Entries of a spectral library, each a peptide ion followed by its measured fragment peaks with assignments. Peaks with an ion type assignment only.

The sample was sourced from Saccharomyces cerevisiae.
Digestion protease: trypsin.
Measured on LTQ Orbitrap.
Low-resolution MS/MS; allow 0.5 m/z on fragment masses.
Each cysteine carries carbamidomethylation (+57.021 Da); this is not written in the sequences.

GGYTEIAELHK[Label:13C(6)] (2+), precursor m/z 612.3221
```
403.34 0.19 <y3>
490.18 0.86 <b5-H2O>
508.35 0.29 <b5>
532.46 0.51 <y4>
555.45 0.44 <y9 2+>
674.26 0.29 <b7-H2O>
692.46 0.17 <b7>
716.59 1.00 <y6>
803.41 0.16 <b8-H2O>
821.52 0.21 <b8>
827.43 0.22 <y7-H2O>
845.52 0.82 <y7>
946.51 0.67 <y8>
```
Assignment confidence: 0.99